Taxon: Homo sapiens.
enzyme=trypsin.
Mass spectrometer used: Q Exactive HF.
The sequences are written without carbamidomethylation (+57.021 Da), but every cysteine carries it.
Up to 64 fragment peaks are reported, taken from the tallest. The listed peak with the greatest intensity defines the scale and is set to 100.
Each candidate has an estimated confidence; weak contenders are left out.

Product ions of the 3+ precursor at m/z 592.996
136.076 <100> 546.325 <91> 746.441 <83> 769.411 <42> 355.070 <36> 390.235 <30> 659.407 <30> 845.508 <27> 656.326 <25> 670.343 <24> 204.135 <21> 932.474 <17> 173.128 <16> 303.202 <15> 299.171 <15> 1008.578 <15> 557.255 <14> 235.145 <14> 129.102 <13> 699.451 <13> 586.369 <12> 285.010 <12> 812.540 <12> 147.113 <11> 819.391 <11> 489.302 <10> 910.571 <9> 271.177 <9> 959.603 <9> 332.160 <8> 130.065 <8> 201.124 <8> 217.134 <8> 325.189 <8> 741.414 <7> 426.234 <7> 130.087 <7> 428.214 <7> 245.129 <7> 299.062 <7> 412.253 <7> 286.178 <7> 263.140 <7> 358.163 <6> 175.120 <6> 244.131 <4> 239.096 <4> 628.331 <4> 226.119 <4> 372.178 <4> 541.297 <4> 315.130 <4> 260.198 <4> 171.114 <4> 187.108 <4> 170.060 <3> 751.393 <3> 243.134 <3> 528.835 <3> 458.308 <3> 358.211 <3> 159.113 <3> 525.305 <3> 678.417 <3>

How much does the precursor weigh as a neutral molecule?
Taking the proton mass 1.00728 off the m/z and then multiplying by 3 gives 1775.966 Da.

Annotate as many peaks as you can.
147.113: y1 +K
204.135: y2 +G
303.202: y3 +V
390.235: y4 +S
489.302: y5 +V
546.325: y6 +G
659.407: y7 +L
746.441: y8 +S
845.508: y9 +V
1008.578: y10 +Y
171.114: b2 +IG
299.171: b4 +GA
412.253: b5 +I
541.297: b6 +E
670.343: b7 +E
769.411: b8 +V
932.474: b9 +Y
129.102: y1-H2O
130.087: y1-NH3
187.108: y2-NH3
286.178: y3-NH3
751.393: b8-H2O
271.177: a4
741.414: a8
173.128: internal SL-CO
201.124: internal SL
226.119: internal GVS-H2O
235.145: internal VY-CO
243.134: internal IE
244.131: internal GVS
263.140: internal VY
358.163: internal EEV
372.178: internal IEE
136.076: imm. Y

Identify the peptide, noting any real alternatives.
* IGGAIEEVYVSLGVSVGK | 0.99

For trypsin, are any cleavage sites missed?
None present.

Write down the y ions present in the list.
y1, y2, y3, y4, y5, y6, y7, y8, y9 and y10.